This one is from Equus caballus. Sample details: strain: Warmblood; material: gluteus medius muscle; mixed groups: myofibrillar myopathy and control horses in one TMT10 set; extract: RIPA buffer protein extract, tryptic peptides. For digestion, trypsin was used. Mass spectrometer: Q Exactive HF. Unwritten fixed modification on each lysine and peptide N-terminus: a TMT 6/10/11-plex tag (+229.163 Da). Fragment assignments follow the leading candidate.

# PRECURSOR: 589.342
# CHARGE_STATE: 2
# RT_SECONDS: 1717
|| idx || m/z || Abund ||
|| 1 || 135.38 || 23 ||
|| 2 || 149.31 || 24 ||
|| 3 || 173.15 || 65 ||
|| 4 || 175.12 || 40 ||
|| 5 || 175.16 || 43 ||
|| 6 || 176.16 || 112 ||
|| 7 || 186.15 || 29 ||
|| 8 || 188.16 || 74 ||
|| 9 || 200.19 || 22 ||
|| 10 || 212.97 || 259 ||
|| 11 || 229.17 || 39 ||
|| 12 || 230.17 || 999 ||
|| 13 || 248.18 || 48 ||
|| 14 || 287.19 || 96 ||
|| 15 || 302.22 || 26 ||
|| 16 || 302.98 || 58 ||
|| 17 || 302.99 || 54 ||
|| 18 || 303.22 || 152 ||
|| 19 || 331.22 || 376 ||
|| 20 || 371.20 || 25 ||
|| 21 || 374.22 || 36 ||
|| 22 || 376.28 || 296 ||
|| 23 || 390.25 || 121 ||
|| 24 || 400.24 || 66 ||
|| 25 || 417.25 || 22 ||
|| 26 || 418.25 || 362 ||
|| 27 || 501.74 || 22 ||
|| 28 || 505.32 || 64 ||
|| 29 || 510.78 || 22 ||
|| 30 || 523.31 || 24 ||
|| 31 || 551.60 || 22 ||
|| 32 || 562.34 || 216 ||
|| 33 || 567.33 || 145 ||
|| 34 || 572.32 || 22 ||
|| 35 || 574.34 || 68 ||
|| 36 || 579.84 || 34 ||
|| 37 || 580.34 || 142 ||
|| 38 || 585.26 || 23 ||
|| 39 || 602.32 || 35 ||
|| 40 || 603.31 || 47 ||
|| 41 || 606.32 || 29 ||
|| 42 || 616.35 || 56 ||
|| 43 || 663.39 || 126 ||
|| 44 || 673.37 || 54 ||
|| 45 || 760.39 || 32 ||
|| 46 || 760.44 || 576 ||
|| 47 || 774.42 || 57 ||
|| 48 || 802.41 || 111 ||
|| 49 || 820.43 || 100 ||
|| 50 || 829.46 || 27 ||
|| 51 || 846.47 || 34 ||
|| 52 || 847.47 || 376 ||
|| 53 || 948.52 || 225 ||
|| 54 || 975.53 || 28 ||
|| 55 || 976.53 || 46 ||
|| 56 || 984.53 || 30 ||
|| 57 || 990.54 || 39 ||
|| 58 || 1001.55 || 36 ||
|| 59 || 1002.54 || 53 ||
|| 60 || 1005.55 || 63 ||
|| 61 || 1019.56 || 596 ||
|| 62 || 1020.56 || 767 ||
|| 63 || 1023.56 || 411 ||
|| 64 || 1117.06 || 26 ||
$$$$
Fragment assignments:
ion	m/z
whole tag	230.17
a1	303.22
b1	331.22
y1	376.28
a2	390.25
b2-18	400.24
b2	418.25
y2	505.32
y3	562.34
p-18(2+)	580.34
b4	616.35
y4	663.39
b5	673.37
y5	760.44
a6	774.42
b6	802.41
y6-18	829.46
y6	847.47
Putative IDs: {"TSPTGEK": "99%"}
Formula: C45[13C]8H90N10[15N]2O17
Matched intensity: 51%
Bond coverage: 6 of 6